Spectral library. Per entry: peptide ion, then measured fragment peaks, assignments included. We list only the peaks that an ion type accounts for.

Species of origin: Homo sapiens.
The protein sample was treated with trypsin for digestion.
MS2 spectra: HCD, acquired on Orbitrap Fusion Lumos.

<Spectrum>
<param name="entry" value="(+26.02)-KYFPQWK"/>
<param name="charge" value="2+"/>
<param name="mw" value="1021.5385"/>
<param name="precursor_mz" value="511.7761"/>
<mz>120.081 127.124 129.103 130.087 136.076 147.113 155.118 159.092 226.120 333.193 448.223 465.251 503.265 558.305 673.336 690.369 705.373 868.438</mz>
<rel_int>559 407 906 623 375 800 537 999 332 484 298 274 571 533 379 219 332 215</rel_int>
<ion>"imm(F)" "a1" "y1-H2O" "y1-NH3" "imm(Y)" "y1" "b1" "imm(W)" "internal PQ" "y2" "b3-NH3" "b3" "precursor-NH3^2" "y4" "b5-NH3" "b5" "y5" "y6"</ion>
</Spectrum>
Match probability: 90%

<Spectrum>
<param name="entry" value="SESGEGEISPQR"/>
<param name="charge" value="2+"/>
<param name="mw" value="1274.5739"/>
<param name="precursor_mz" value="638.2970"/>
<mz>175.120 187.073 189.087 217.083 226.121 274.106 400.234 487.265 600.348 729.399 786.414 915.463 972.481 1059.515</mz>
<rel_int>558 224 576 703 163 160 396 706 642 219 999 338 392 783</rel_int>
<ion>"y1" "internal GE" "a2" "b2" "internal PQ" "internal ESG" "y3" "y4" "y5" "y6" "y7" "y8" "y9" "y10"</ion>
</Spectrum>
Match probability: 99%

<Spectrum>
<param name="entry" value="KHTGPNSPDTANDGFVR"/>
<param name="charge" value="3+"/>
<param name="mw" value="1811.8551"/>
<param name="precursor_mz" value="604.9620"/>
<mz>110.072 175.120 266.162 478.280 593.306 707.351 722.360 778.384 879.434 994.464 1091.521</mz>
<rel_int>782 999 300 693 461 884 294 465 403 236 277</rel_int>
<ion>"imm(H)" "y1" "b2" "y4" "y5" "y6" "b7" "y7" "y8" "y9" "y10"</ion>
</Spectrum>
Match probability: 99%